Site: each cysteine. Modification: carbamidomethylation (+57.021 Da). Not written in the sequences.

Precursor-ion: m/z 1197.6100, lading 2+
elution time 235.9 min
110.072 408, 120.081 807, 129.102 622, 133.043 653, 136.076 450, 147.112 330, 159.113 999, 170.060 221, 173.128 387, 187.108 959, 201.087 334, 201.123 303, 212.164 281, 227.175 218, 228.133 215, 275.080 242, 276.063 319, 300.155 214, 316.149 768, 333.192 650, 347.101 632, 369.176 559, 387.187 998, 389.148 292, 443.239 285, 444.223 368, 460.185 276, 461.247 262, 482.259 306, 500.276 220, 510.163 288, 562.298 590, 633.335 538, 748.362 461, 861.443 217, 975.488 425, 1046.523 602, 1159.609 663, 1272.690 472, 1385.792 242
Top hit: SVEALCDAYIILANLDATQWK 0.99
Elemental formula: C107H168N26O34S
Theoretical neutral mass: 2393.1937 Da
Error: +4.9 ppm
Backbone bonds with an ion: 14 of 20
Protein match: Serine-protein kinase ATM (ATM, Q13315)
Location: 2619-2639
Taxon: Homo sapiens
Neutral mass: 2393.205 Da
Residues whose order the peaks leave open: S1-V2, L5-I10
Fragment annotation:
159.11	a2
387.19	b4
187.11	b2
316.15	b3
1159.61	y10
133.04	immonium C(cam)
333.19	y2
347.10	int. CDA
129.10	y1-18
1046.52	y9
562.30	y4
369.18	b4-18
633.34	y5
1272.69	y11
748.36	y6
136.08	immonium Y
975.49	y8
444.22	y3-17
201.09	int. EA
147.11	y1
276.06	int. CD
482.26	b5-18
389.15	int. LCD
510.16	int. CDAY
443.24	y3-18
460.19	int. ALCD
461.25	y3
227.18	int. II
861.44	y7
228.13	int. NL
300.16	int. VEA

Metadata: Sample: Homo sapiens. Sample conditions: material: peripheral blood mononuclear cells; treatment: inflammatory stimulation; extract: nuclear proteins; method: Q Exactive LC-MS/MS. For digestion, trypsin was used. The fragments were produced by HCD.